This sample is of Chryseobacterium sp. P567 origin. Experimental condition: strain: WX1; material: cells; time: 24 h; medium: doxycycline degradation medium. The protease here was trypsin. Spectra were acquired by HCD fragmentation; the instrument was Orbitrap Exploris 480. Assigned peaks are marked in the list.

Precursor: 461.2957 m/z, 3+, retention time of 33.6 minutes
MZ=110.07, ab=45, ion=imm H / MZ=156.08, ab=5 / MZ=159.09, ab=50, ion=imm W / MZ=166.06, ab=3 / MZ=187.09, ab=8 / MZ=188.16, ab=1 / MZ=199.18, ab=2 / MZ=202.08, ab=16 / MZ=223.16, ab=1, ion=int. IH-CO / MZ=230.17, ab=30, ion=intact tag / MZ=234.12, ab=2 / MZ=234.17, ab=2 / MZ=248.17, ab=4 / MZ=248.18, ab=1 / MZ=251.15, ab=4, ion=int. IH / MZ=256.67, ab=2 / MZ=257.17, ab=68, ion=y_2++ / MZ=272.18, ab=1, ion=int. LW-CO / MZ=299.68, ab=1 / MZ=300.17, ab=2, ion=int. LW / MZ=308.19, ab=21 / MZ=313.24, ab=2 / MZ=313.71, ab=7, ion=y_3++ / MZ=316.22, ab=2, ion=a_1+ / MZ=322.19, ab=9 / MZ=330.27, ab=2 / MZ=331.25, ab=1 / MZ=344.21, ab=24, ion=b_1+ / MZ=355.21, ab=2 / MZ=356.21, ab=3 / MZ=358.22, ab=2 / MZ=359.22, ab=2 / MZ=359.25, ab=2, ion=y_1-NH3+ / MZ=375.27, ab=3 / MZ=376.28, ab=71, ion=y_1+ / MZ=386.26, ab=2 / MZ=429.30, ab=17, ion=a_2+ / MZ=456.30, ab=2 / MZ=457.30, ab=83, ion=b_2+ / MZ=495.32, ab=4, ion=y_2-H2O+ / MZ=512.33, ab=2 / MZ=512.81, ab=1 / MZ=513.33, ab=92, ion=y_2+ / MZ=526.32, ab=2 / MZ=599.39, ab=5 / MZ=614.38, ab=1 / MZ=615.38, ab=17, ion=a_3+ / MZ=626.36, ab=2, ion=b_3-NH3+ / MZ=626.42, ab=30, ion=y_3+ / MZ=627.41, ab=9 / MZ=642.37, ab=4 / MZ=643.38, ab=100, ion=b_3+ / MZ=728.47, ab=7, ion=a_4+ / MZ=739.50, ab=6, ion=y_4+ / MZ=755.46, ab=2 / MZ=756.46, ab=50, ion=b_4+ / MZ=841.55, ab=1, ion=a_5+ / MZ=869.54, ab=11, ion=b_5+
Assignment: [TMT6plex]-NLWIIHK[TMT6plex]
Conf.: firm, 99%
Elemental formula: C61[13C]8H110N14[15N]2O13; Precursor error: +0.4 ppm; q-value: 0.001; Residues the ladder does not order: none